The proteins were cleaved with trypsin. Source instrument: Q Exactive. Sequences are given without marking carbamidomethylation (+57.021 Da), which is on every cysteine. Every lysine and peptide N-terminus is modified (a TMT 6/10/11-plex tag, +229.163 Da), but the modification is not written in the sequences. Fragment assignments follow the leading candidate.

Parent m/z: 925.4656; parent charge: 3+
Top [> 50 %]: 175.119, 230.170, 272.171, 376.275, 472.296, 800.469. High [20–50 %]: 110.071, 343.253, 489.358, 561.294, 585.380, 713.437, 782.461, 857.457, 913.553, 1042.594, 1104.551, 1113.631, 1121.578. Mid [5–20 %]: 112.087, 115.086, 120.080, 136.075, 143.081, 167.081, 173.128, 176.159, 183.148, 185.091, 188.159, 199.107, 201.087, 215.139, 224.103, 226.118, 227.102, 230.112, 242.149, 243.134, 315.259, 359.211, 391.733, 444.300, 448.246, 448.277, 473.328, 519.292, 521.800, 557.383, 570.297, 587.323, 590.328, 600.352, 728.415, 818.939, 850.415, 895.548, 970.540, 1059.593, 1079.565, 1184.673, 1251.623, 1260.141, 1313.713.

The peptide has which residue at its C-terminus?
Arginine, R.

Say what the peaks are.
175.119 is y1 +R, 272.171 is y2 +P, 343.253 is b1 +L, 472.296 is b2 +E, 585.380 is b3 +L, 713.437 is b4 +Q, 800.469 is b5 +S, 913.553 is b6 +L, 1042.594 is b7 +E, 1113.631 is b8 +A, 1184.673 is b9 +A, 1313.713 is b10 +E, 448.246 is y8-98(2+), 1121.578 is y10-98, 561.294 is y10-98(2+), 782.461 is b5-18, 895.548 is b6-18, 315.259 is a1, 444.300 is a2, 557.383 is a3, 115.086 is int. AA-28, 143.081 is int. AA, 199.107 is int. EP-28, 201.087 is int. EA, 215.139 is int. EL-28, 227.102 is int. EP, 242.149 is int. LQ, 243.134 is int. EL, 112.087 is R-17 immonium, 230.170 is whole tag

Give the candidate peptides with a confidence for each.
LELQSLEAAEIEPEAQAQRS(ph)PR [0.99]

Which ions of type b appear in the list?
b1, b2, b3, b4, b5, b6, b7, b8, b9 and b10.

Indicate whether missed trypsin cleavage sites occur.
The count is 1, after R19.

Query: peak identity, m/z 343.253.
That peak, m/z 343.253, is b1: the first residue (L), charge 1+.